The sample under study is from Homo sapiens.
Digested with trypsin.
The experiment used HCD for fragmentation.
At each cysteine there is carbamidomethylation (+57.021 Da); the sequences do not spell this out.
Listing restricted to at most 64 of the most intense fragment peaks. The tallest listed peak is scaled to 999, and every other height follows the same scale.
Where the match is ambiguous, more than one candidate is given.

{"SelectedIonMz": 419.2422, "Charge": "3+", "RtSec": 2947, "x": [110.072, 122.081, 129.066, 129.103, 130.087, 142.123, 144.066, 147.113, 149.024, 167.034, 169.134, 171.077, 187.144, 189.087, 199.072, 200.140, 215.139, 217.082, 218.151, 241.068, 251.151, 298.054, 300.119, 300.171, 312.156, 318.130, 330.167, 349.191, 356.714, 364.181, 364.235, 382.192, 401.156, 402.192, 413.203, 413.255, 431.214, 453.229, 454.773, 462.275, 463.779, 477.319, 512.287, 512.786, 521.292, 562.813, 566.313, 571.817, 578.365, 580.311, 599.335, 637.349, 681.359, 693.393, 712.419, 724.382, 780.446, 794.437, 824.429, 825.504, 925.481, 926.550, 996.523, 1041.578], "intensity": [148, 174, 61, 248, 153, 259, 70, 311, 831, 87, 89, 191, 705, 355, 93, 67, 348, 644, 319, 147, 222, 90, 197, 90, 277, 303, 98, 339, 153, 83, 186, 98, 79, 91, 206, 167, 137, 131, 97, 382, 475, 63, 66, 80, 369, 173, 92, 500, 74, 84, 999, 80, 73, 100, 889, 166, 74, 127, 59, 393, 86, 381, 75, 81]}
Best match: ITDTLIHLMAK
P(correct): 0.99
Also possible: -
Elemental formula: C56H98N14O16S
Error: +3.3 ppm
Intensity explained: 77%
Cleavages seen: 10 of 10
Source protein: Estrogen receptor (ESR1, P03372)
Protein positions: 482-492
Protein's organism: Homo sapiens
Observed mass: 1254.705 Da
Residues whose order the peaks leave open: none
Assignments: immonium H = 110.072, y1-H2O = 129.103, y1-NH3 = 130.087, y1 = 147.113, a2 = 187.144, int. TD-CO = 189.087, int. TD-H2O = 199.072, y2-H2O = 200.140, b2 = 215.139, int. TD = 217.082, y2 = 218.151, int. IH = 251.151, int. TDT-H2O = 300.119, y5^2 = 300.171, b3-H2O = 312.156, int. TDT = 318.130, b3 = 330.167, y3 = 349.191, y6^2 = 356.714, int. LIH = 364.235, int. HLM = 382.192, b4-H2O = 413.203, y7^2 = 413.255, b4 = 431.214, int. HLMA = 453.229, y8-H2O^2 = 454.773, y4 = 462.275, y8^2 = 463.779, int. LIHL = 477.319, y9-H2O^2 = 512.287, y9-H2O^2 13C = 512.786, y9^2 = 521.292, y10-H2O^2 = 562.813, y10^2 = 571.817, y5 = 599.335, y6 = 712.419, b7 = 794.437, y7 = 825.504, y8 = 926.550, y9 = 1041.578